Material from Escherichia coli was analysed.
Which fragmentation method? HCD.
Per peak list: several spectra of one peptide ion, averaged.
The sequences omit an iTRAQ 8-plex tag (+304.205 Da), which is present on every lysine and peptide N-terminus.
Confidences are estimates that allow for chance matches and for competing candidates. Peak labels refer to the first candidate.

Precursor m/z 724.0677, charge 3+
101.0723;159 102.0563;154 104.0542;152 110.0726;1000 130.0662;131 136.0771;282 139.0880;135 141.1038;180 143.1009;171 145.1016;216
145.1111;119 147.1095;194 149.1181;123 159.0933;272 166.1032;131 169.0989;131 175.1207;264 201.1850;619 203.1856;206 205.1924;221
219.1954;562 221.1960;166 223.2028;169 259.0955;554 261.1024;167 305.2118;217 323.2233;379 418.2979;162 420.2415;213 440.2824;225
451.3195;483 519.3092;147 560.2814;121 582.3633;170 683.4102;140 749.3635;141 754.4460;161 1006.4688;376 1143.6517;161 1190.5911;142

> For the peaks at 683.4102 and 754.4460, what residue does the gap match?
Spacing 71.0358 -> alanine (A), residue mass 71.0371.

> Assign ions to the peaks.
101.0723,Q immonium
102.0563,E immonium
104.0542,M immonium
305.2118,intact tag
420.2415,b(1)
451.3195,y(1)
519.3092,b(2)
582.3633,y(2)
683.4102,y(3)
749.3635,b(4)
754.4460,y(4)
1006.4688,b(6)
1190.5911,b(8)

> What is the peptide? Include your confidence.
DVN[Deamidated]DEQLALIATMK - 0.99

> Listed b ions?
b1, b2, b4, b6 and b8.